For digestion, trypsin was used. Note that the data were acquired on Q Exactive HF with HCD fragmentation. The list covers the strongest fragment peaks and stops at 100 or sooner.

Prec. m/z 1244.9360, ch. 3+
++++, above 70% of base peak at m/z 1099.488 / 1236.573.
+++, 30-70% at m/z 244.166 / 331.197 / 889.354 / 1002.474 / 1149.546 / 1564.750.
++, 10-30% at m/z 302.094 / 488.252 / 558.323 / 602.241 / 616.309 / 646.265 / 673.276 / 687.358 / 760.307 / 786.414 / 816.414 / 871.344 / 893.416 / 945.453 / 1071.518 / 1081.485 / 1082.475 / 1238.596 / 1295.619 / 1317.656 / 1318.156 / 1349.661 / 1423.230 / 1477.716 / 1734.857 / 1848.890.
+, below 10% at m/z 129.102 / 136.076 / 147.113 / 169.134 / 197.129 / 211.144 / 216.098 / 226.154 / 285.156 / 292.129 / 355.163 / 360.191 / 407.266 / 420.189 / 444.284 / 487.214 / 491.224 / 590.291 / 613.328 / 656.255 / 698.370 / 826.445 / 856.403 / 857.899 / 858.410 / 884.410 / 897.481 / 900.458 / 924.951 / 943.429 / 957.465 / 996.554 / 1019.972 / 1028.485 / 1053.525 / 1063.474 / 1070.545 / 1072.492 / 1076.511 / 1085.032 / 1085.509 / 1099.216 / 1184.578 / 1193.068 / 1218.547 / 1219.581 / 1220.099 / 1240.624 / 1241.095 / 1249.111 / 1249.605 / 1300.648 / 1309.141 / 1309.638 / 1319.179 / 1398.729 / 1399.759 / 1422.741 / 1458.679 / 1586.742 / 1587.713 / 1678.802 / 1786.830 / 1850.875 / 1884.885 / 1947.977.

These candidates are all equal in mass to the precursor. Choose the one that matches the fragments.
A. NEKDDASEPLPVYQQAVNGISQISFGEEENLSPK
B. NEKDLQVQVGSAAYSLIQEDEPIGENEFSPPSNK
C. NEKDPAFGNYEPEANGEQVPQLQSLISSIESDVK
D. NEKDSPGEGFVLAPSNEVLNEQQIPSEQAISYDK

A, which is NEKDDASEPLPVYQQAVNGISQISFGEEENLSPK.

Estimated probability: 99%
Ions assigned:
y1-H2O: 129.102
Imm-Y: 136.076
y1: 147.113
internal-PV-CO: 169.134
internal-PV: 197.129
internal-PL: 211.144
a2: 216.098
y2-H2O: 226.154
y2: 244.166
internal-AVN: 285.156
internal-YQ: 292.129
y3: 331.197
b3-NH3: 355.163
internal-PVY: 360.191
internal-PLPV: 407.266
internal-YQQ: 420.189
y4: 444.284
b4: 487.214
internal-PVYQ: 488.252
internal-YQQA: 491.224
y5: 558.323
b5: 602.241
internal-PVYQQ: 616.309
b6-NH3: 656.255
b6: 673.276
y6: 687.358
b7: 760.307
y7: 816.414
b15 2+: 857.899
b8-H2O: 871.344
b16-H2O 2+: 884.410
b8: 889.354
b16 2+: 893.416
y17 2+: 924.951
y8: 945.453
y9: 1002.474
b19-NH3 2+: 1019.972
b19 2+: 1028.485
b20-NH3 2+: 1076.511
b10-H2O: 1081.485
b10-NH3: 1082.475
b20 2+: 1085.032
b10: 1099.488
y10: 1149.546
y11-H2O: 1218.547
y22 2+: 1219.581
y11: 1236.573
b23 2+: 1249.111
b23 2+ 13C: 1249.605
b12: 1295.619
y24-NH3 2+: 1309.141
y24-NH3 2+ 13C: 1309.638
y24 2+: 1317.656
y24 2+ 13C: 1318.156
y12: 1349.661
y26 2+: 1422.741
b13: 1458.679
y13: 1477.716
y14: 1564.750
b14: 1586.742
y16: 1734.857
y17: 1848.890
b17: 1884.885
y18: 1947.977